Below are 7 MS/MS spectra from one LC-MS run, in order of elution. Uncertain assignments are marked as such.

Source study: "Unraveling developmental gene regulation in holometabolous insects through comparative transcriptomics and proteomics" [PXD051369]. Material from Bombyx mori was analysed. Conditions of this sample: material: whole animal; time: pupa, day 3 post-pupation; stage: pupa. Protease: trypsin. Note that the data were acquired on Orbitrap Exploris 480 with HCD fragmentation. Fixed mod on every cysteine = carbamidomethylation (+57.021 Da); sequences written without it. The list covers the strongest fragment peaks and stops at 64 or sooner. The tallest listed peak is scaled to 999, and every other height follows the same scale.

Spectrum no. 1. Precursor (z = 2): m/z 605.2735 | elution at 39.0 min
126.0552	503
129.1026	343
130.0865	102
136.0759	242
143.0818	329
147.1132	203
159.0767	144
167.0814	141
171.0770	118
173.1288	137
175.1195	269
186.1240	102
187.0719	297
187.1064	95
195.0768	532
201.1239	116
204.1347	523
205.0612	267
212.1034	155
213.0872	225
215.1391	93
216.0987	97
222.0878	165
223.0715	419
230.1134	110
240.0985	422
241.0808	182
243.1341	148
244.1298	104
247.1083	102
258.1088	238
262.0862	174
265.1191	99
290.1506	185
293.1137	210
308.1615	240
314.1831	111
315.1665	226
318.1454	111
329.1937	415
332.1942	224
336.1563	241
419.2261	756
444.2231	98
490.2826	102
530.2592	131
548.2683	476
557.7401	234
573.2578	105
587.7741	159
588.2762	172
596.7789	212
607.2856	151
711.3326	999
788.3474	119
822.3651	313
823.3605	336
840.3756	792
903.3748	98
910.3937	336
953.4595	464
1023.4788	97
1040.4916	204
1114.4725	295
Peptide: GELSSEYN[Deamidated]GPR (prob. 99%)
Chemical formula: C50H76N14O21
Calculated monoisotopic mass: 1208.5309 Da
Error: +1.2 ppm
Share of listed intensity explained: 15%
Protein's organism: Bombyx mori
Peak annotations: 175.1195 -> y1, 329.1937 -> y3, 444.2231 -> y4, 607.2856 -> y5, 823.3605 -> y7, 910.3937 -> y8, 1023.4788 -> y9, 187.0719 -> b2, 159.0767 -> a2, 136.0759 -> imm(Y)

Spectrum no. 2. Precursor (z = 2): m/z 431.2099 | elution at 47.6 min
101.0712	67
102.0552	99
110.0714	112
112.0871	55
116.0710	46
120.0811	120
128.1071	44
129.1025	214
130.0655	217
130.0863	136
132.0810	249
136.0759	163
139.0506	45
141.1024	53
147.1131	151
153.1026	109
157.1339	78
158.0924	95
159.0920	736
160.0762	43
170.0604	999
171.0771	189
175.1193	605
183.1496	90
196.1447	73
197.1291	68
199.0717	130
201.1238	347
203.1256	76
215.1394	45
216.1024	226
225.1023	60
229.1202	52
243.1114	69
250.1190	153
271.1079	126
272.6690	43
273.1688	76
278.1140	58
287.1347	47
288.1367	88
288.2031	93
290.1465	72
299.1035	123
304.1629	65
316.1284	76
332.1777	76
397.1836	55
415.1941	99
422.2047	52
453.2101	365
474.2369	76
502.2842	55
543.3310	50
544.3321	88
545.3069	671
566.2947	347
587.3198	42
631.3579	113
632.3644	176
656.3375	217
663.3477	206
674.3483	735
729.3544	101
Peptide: [Delta:H(2)C(2)]-DGPLYDR (prob. 80%) or something else (prob. 20%)
Peak annotations: 175.1193 -> y1, 290.1465 -> y2, 453.2101 -> y3, 566.2947 -> y4, 663.3477 -> y5, 332.1777 -> y5²⁺, 199.0717 -> b2, 158.0924 -> y1-NH3, 278.1140 -> b3-H2O, 171.0771 -> a2, 422.2047 -> prec-H2O²⁺, 112.0871 -> imm(R-NH3), 136.0759 -> imm(Y)

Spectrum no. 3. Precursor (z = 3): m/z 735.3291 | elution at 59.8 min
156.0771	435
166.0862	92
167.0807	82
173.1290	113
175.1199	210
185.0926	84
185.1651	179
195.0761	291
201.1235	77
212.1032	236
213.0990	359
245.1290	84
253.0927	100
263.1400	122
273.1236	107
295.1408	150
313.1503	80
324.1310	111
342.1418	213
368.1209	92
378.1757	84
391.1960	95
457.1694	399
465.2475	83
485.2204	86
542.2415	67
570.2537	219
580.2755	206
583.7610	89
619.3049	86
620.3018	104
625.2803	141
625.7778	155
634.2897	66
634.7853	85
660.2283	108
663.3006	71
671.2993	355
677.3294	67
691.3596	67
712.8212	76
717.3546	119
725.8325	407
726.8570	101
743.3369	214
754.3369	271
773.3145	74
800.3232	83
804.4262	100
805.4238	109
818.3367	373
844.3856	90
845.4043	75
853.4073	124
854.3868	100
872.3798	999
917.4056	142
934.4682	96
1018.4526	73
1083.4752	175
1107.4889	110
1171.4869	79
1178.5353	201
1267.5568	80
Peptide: VIDHDYEPNTTVM[Oxidation]TIDEGH selected as M+2 (prob. 99%)
Chemical formula: C93H140N24O36S
Calculated monoisotopic mass: 2200.9583 Da
Share of listed intensity explained: 63%
Protein's organism: Bombyx mori
Peak annotations: 156.0771 -> y1, 213.0990 -> y2, 342.1418 -> y3, 457.1694 -> y4, 570.2537 -> y5, 671.2993 -> y6, 818.3367 -> y7, 917.4056 -> y8, 1018.4526 -> y9, 465.2475 -> b4, 580.2755 -> b5, 743.3369 -> b6, 872.3798 -> b7, 485.2204 -> b8²⁺, 1083.4752 -> b9, 542.2415 -> b9²⁺, 324.1310 -> y3-H2O, 754.3369 -> y7-CH4SO, 800.3232 -> y7-H2O, 853.4073 -> y8-CH4SO, 583.7610 -> b10-H2O²⁺, 1267.5568 -> b11-H2O, 634.2897 -> b11-H2O²⁺, 185.1651 -> a2, 844.3856 -> a7, 173.1290 -> int. TV-CO, 201.1235 -> int. TV, 212.1032 -> int. PN, 253.0927 -> int. DH, 295.1408 -> int. PNT-H2O, 313.1503 -> int. PNT, 368.1209 -> int. DHD, 634.7853 -> b11-H2O²⁺ isotope

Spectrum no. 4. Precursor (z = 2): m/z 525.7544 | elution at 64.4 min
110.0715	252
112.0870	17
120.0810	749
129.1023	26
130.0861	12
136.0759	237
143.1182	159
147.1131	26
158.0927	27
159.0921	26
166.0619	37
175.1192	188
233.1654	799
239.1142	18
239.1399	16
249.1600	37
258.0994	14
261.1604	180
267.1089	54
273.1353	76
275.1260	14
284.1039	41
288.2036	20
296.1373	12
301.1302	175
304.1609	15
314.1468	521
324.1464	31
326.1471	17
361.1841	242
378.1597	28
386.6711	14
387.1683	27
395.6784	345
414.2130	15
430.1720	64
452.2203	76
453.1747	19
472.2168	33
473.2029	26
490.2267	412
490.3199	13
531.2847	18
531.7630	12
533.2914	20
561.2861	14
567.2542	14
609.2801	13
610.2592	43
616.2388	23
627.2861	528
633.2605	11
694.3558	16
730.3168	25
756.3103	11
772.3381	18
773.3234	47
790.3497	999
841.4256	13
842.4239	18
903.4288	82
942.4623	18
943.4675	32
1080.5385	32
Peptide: FIYHEGER (prob. 99%)
Chemical formula: C48H67N13O14
Calculated monoisotopic mass: 1049.4930 Da
Error: +1.1 ppm
Share of listed intensity explained: 89%
Protein's organism: Bombyx mori
Peptide ends: one end was not made by the enzyme
Peak annotations: 175.1192 -> y1, 304.1609 -> y2, 361.1841 -> y3, 490.2267 -> y4, 627.2861 -> y5, 314.1468 -> y5²⁺, 790.3497 -> y6, 395.6784 -> y6²⁺, 903.4288 -> y7, 452.2203 -> y7²⁺, 261.1604 -> b2, 561.2861 -> b4, 158.0927 -> y1-NH3, 472.2168 -> y4-H2O, 473.2029 -> y4-NH3, 609.2801 -> y5-H2O, 610.2592 -> y5-NH3, 772.3381 -> y6-H2O, 773.3234 -> y6-NH3, 386.6711 -> y6-H2O²⁺, 387.1683 -> y6-NH3²⁺, 233.1654 -> a2, 533.2914 -> a4, 239.1142 -> int. HE-CO, 267.1089 -> int. HE, 273.1353 -> int. YH-CO, 301.1302 -> int. YH, 414.2130 -> int. IYH, 430.1720 -> int. YHE, 453.1747 -> int. HEGE, 110.0715 -> imm(H), 112.0870 -> imm(R-NH3), 120.0810 -> imm(F), 136.0759 -> imm(Y)

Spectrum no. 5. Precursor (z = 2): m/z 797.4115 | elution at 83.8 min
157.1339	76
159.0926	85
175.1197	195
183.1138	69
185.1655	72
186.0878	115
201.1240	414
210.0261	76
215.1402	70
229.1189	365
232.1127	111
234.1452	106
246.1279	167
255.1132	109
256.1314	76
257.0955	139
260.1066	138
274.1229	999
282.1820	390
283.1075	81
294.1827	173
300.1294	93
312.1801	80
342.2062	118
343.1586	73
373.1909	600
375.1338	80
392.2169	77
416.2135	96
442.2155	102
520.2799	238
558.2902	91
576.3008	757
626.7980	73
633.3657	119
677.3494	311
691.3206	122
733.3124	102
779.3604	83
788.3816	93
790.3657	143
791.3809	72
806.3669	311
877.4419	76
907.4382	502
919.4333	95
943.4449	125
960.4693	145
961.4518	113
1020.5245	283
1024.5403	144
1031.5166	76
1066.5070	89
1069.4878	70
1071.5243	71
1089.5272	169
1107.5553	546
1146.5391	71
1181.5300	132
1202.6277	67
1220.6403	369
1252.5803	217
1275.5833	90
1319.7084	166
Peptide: LCVLSLTETPSGTSK selected as M+1 (prob. 90%)
Chemical formula: C67H117N17O25S
Calculated monoisotopic mass: 1591.8127 Da
Share of listed intensity explained: 52%
Protein's organism: Bombyx mori
Peak annotations: 234.1452 -> y2, 392.2169 -> y4, 576.3008 -> y6, 677.3494 -> y7, 907.4382 -> y9, 1020.5245 -> y10, 1107.5553 -> y11, 1220.6403 -> y12, 1319.7084 -> y13, 274.1229 -> b2, 373.1909 -> b3, 558.2902 -> y6-H2O, 788.3816 -> y8-H2O, 1202.6277 -> y12-H2O, 246.1279 -> a2, 183.1138 -> int. LS-H2O, 201.1240 -> int. LS, 215.1402 -> int. LT, 232.1127 -> int. CV-CO, 260.1066 -> int. CV

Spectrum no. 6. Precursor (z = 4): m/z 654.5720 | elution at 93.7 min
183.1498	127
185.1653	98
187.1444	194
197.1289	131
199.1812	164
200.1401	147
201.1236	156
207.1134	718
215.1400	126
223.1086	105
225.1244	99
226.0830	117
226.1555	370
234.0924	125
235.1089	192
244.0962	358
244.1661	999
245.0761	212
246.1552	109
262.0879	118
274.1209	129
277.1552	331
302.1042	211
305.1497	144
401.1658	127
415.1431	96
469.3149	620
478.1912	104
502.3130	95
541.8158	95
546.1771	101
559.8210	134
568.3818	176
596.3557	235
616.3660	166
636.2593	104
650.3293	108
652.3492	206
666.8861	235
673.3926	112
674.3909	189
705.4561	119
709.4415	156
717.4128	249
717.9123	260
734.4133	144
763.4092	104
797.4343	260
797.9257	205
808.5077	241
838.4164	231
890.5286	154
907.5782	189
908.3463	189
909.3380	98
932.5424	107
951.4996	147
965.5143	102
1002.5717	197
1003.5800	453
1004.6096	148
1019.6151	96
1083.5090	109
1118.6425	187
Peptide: AYQDWDEICTTLDLNAHVPKPK selected as M+1 (prob. 99%)
Chemical formula: C116H176N30O37S
Calculated monoisotopic mass: 2613.2533 Da
Share of listed intensity explained: 41%
Peak annotations: 244.1661 -> y2, 469.3149 -> y4, 568.3818 -> y5, 890.5286 -> y8, 502.3130 -> y9²⁺, 1118.6425 -> y10, 559.8210 -> y10²⁺, 616.3660 -> y11²⁺, 666.8861 -> y12²⁺, 717.4128 -> y13²⁺, 797.4343 -> y14²⁺, 235.1089 -> b2, 478.1912 -> b4, 908.3463 -> b7, 226.1555 -> y2-H2O, 207.1134 -> a2, 717.9123 -> y13²⁺ isotope

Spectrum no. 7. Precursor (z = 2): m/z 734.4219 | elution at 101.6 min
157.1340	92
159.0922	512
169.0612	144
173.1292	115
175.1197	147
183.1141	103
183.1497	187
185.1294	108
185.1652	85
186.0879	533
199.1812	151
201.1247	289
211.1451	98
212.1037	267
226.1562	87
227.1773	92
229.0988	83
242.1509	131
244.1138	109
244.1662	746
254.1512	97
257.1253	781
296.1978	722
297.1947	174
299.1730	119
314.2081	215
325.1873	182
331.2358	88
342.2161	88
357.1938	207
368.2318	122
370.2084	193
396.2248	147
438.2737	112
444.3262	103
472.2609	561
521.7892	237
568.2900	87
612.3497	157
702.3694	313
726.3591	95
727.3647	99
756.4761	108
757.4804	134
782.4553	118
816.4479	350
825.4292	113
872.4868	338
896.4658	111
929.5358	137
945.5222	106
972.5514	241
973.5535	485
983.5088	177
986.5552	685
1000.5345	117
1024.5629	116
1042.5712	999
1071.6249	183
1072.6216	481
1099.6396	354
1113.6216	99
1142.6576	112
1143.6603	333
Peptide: GGPLAVTDANLLLGR selected as M+1 (prob. 85%) or something else (prob. 15%)
Chemical formula: C64H111N19O20
Calculated monoisotopic mass: 1465.8253 Da
Share of listed intensity explained: 21%
Protein's organism: Bombyx mori
Peak annotations: 175.1197 -> y1, 756.4761 -> y7, 972.5514 -> y9, 1071.6249 -> y10, 1142.6576 -> y11, 212.1037 -> b3, 325.1873 -> b4, 396.2248 -> b5, 297.1947 -> a4, 368.2318 -> a5, 757.4804 -> y7 isotope, 973.5535 -> y9 isotope, 1072.6216 -> y10 isotope, 1143.6603 -> y11 isotope